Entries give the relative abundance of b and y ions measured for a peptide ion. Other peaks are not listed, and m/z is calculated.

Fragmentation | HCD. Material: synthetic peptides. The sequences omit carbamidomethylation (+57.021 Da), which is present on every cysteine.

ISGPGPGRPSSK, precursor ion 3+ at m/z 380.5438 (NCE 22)
147.113 1 y1
201.123 9 b2
258.145 1 b3
364.706 3 y7(2+)
393.217 3 y8(2+)
418.230 1 y4
441.743 18 y9(2+)
470.254 58 y10(2+)
513.770 100 y11(2+)
728.405 3 y7
785.426 2 y8

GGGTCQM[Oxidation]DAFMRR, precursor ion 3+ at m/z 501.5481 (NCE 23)
115.050 8 b2
172.072 2 b3
273.119 10 b4
471.718 13 y7(2+)
535.747 41 y8(2+)
615.762 100 y9(2+)
666.286 22 y10(2+)
694.797 43 y11(2+)

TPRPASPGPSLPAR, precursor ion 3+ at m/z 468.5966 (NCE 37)
172.108 6 y3(2+)
175.119 38 y1
199.108 5 b2
226.634 1 b4(2+)
246.156 5 y2
262.153 3 b5(2+)
305.669 5 b6(2+)
320.692 37 y6(2+)
343.209 91 y3
349.203 1 y7(2+)
355.209 16 b3
382.706 3 b8(2+)
397.730 5 y8(2+)
431.233 1 b9(2+)
452.262 1 b4
456.293 39 y4
474.749 1 b10(2+)
523.299 21 b5
543.325 99 y5
603.341 3 y12(2+)
610.331 100 b6
640.378 83 y6
651.867 6 y13(2+)
697.399 89 y7
707.383 2 b7
764.405 62 b8
794.452 10 y8
948.490 3 b10
1049.574 2 y11

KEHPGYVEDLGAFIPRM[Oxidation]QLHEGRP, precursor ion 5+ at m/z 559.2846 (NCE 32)
116.071 19 y1
238.119 12 b6(3+)
246.632 4 b4(2+)
258.145 14 b2
272.172 3 y2
275.143 17 b5(2+)
298.151 14 y5(2+)
329.193 19 y3
356.674 37 b6(2+)
395.204 66 b3
406.208 23 b7(2+)
412.880 8 y10(3+)
450.575 7 y11(3+)
458.236 22 y4
470.730 11 b8(2+)
492.257 5 b4
499.598 14 y12(3+)
523.277 18 y13(3+)
528.243 23 b9(2+)
542.284 61 y14(3+)
549.278 20 b5
570.291 9 y9(2+)
579.979 18 y15(3+)
595.295 20 y5
613.296 4 b11(2+)
618.321 15 y16(3+)
618.817 100 y10(2+)
648.815 9 b12(2+)
675.359 34 y11(2+)
694.358 7 y18(3+)
708.379 5 y6
712.341 34 b6
748.893 46 y12(2+)
784.412 23 y13(2+)
811.410 8 b7
812.922 64 y14(2+)
869.464 12 y15(2+)
926.978 6 y16(2+)
991.499 4 y17(2+)

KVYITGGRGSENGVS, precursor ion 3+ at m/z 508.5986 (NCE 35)
106.050 82 y1
205.118 5 y2
228.171 17 b2
303.186 1 b5(2+)
331.697 1 b6(2+)
391.234 11 b3
438.259 1 b8(2+)
504.318 14 b4
510.285 4 b10(2+)
574.807 48 b11(2+)
605.366 3 b5
631.828 17 b12(2+)
660.339 100 b13(2+)
709.873 6 b14(2+)
1319.670 1 b13

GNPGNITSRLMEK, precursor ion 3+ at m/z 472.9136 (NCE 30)
147.113 22 y1
172.072 33 b2
269.124 18 b3
276.155 5 y2
382.210 4 y6(2+)
407.196 2 y3
432.734 7 y7(2+)
489.276 11 y8(2+)
520.280 2 y4
546.298 39 y9(2+)
574.808 50 y10(2+)
623.335 100 y11(2+)
763.413 8 y6
864.461 23 y7
977.545 5 y8
1091.588 2 y9
1148.609 8 y10

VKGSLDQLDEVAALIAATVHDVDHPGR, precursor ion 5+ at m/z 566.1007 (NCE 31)
165.100 1 y3(2+)
175.119 2 y1
228.171 6 b2
232.140 1 y2
233.630 1 y4(2+)
243.158 1 b5(2+)
300.671 4 b6(2+)
311.483 1 y8(3+)
329.193 16 y3
340.677 1 y6(2+)
364.701 6 b7(2+)
372.224 1 b4
378.188 2 y10(3+)
398.191 1 y7(2+)
401.867 4 y11(3+)
421.243 2 b8(2+)
425.546 11 y12(3+)
463.241 16 y13(3+)
466.252 31 y4
466.720 26 y8(2+)
478.756 8 b9(2+)
485.308 5 b5
500.935 11 y14(3+)
516.255 10 y9(2+)
524.615 7 y15(3+)
543.277 7 b10(2+)
548.294 7 y16(3+)
566.778 24 y10(2+)
581.279 6 y5
592.812 3 b11(2+)
600.335 14 b6
602.297 37 y11(2+)
628.330 2 b12(2+)
637.815 100 y12(2+)
663.849 1 b13(2+)
680.347 6 y6
694.357 64 y13(2+)
728.394 27 b7
750.900 23 y14(2+)
786.418 21 y15(2+)
795.374 8 y7
821.937 24 y16(2+)
841.478 5 b8
871.471 6 y17(2+)
932.433 11 y8
935.992 1 y18(2+)
956.505 6 b9
993.506 1 y19(2+)
1031.502 2 y9
1085.547 12 b10
1132.549 2 y10
1184.616 1 b11
1203.587 1 y11
1274.624 2 y12
1326.685 1 b26(2+)
1326.690 1 b13
1387.708 1 y13

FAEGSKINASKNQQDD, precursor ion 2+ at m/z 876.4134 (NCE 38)
134.045 16 y1
219.113 100 b2
249.072 20 y2
348.155 21 b3
377.130 14 y3
405.177 10 b4
492.209 15 b5
619.232 7 y5
620.304 17 b6
624.323 6 b12(2+)
688.352 6 b13(2+)
733.388 33 b7
747.327 17 y6
834.359 24 y7
847.431 15 b8
905.396 10 y8
918.468 15 b9
1005.500 11 b10
1019.439 17 y9
1132.523 11 y10
1133.595 10 b11
1247.638 8 b12